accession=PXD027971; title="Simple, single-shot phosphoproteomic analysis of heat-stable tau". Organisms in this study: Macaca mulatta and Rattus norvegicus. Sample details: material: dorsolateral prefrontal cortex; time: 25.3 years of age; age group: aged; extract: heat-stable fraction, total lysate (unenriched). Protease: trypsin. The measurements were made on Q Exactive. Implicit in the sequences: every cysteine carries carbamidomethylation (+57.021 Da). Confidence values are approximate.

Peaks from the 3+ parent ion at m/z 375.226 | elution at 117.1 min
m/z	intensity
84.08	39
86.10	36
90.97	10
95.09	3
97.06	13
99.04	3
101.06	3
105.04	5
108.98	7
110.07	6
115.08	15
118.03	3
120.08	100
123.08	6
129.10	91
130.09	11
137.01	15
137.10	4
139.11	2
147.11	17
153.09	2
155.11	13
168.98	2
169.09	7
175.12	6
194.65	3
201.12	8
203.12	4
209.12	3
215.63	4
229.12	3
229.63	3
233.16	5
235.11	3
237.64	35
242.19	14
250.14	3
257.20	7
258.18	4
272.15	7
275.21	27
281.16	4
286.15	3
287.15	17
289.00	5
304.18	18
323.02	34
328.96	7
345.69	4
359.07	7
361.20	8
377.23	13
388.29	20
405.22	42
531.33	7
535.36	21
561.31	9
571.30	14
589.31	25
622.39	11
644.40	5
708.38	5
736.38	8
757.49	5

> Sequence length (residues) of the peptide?
9 residues in total.

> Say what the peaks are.
ion	m/z
imm(F)	120.08
y1-H2O	129.10
b3	405.22
imm(K-NH3)	84.08
imm(L/I)	86.10
y2	275.21
b5	589.31
y4	535.36
y3	388.29
b2	304.18
b2-NH3	287.15
y1	147.11
b5-H2O	571.30
internal LK	242.19
a3	377.23
y1-NH3	130.09
y5	622.39
a5	561.31
b6	736.38
y2-H2O	257.20
a6	708.38
y2-NH3	258.18
b3 2+	203.12
internal SF	235.11
y3 2+	194.65
b5-H2O 2+	286.15

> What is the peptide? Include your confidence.
FRTPSFLKK, probability 0.99